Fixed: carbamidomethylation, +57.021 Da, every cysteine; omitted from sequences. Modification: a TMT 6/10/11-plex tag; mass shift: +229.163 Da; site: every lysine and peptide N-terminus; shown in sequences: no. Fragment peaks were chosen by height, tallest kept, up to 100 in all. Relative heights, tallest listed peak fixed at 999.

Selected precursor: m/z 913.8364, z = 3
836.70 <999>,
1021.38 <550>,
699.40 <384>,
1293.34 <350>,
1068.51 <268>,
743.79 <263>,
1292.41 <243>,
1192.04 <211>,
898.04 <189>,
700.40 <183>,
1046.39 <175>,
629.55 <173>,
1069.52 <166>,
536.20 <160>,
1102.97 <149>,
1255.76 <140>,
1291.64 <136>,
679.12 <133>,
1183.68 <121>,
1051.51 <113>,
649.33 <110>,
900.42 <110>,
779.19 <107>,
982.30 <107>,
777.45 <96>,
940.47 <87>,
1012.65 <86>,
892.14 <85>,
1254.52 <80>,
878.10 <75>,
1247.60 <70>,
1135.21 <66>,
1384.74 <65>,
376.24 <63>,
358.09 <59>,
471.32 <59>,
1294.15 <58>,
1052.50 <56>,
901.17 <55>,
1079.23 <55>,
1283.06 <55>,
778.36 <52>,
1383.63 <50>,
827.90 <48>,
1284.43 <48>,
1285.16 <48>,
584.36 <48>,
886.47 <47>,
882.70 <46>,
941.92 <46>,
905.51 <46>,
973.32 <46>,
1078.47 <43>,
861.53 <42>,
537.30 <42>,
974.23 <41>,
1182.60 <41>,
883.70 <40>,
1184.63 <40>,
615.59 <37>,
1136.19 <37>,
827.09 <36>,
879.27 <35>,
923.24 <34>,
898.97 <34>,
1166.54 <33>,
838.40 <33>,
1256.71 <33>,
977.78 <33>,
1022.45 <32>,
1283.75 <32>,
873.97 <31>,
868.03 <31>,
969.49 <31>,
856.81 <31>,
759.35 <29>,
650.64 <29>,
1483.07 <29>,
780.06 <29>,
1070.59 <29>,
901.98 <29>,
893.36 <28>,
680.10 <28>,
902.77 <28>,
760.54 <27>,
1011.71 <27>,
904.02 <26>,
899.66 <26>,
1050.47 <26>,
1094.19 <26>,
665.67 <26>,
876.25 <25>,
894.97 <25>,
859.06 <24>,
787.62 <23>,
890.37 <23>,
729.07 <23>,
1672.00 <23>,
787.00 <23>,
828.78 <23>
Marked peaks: 376.24 [y1], 536.20 [y2], 649.33 [y3], 777.45 [y4], 940.47 [y5], 1068.51 [y6], 1183.68 [y7], 1254.52 [y8], 1383.63 [y9], 1021.38 [y13++], 1078.47 [y14++], 1135.21 [y15++], 1192.04 [y16++], 358.09 [b1], 471.32 [b2], 584.36 [b3], 699.40 [b4], 629.55 [b7++], 679.12 [b8++], 743.79 [b9++], 779.19 [b10++], 1672.00 [b11], 836.70 [b11++], 982.30 [b13++], 1046.39 [b14++], 1102.97 [b15++], 759.35 [y4-H2O], 1050.47 [y6-H2O], 1051.51 [y6-NH3], 1166.54 [y7-NH3], 900.42 [b6 or b12++], 537.30 [y2 13C], 700.40 [b4 13C], 778.36 [y4 13C], 1052.50 [y6-NH3 13C], 1069.52 [y6 13C], 1184.63 [y7 13C]
Peptide matches:
1) QLLDSNKVEADQYQLCK - very high
Mods: only the fixed ones | Theoretical neutral mass: 2738.4882 Da | Mass error: -0.3 ppm | Protein: E3 ubiquitin-protein ligase TOM1 (TOM1, Q03280) | Species: Saccharomyces cerevisiae | Measured neutral mass: 2738.487 Da

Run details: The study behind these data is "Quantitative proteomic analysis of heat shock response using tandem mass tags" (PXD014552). Sample from Saccharomyces cerevisiae. Yeast proteome changes during the heat shock response were quantified with TMT 2-plex labelling to assess the precision of peptide-level quantitation using multinotch MS3. Each labelled mix combines two conditions, was fractionated by basic-pH reversed-phase chromatography, and was analysed as a series of fractions; three such experiments were run. Sample details: run type: fraction series; method: TMT 2-plex, multinotch SPS-MS3, Orbitrap Fusion; fraction: super-fraction 7. Fragment masses are of low resolution, good to about 0.5 m/z.